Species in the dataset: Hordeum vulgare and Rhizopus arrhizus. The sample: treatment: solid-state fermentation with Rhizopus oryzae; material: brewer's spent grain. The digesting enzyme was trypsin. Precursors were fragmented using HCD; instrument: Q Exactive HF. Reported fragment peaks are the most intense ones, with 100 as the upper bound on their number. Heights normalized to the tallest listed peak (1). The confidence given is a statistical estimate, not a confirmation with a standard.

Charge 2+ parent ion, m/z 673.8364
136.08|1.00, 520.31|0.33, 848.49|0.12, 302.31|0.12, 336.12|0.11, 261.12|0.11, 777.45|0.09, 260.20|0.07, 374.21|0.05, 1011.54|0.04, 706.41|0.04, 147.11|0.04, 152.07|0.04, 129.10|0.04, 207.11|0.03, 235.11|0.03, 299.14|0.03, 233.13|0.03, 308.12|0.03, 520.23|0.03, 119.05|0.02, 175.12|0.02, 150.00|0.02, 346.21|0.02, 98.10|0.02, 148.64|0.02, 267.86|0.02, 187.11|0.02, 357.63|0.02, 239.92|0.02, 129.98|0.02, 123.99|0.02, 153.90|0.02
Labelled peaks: y1 +K 147.11, y2 +I 260.20, y4 +PY 520.31, y6 +SV 706.41, y7 +A 777.45, y8 +A 848.49, y9 +Y 1011.54, b3 +DGY 336.12, y1-H2O 129.10, a3 308.12, internal-SV 187.11, internal-YA-CO 207.11, internal-PY-CO 233.13, internal-YA 235.11, internal-PY 261.12, internal-PYI 374.21, immonium Y 136.08
Leading candidate: DGYYAASVPYIK - almost certain
Modifications: none; Calculated monoisotopic mass: 1345.6554 Da; Backbone bonds with an ion: 7 of 11; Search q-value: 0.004; Protein: Glutathione S-transferase (G6F51_006232, A0A9P7CB09); Residues the ladder does not order: D1-Y3, S7-V8, P9-Y10